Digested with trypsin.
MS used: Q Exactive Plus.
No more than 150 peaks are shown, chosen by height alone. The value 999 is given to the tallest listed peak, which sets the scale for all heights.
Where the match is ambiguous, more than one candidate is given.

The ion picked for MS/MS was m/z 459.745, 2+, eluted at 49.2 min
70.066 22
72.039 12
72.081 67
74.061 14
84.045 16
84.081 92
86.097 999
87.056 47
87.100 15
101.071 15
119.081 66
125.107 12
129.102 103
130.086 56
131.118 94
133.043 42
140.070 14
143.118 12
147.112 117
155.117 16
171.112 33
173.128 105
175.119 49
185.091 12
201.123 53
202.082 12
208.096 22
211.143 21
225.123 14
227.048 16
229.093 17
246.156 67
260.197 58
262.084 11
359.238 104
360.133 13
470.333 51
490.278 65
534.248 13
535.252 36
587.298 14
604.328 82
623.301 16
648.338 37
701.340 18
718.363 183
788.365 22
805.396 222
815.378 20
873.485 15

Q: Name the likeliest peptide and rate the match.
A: {"LSNNMLAR": 0.99}

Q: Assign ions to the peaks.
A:
- 175.119: y1
- 246.156: y2
- 359.238: y3
- 490.278: y4
- 604.328: y5
- 718.363: y6
- 805.396: y7
- 201.123: b2
- 587.298: y5-NH3
- 701.340: y6-NH3
- 788.365: y7-NH3
- 173.128: a2
- 202.082: int. SN
- 229.093: int. NN
- 360.133: int. NNM
- 86.097: imm. L/I
- 87.056: imm. N
- 87.100: imm. L/I M+1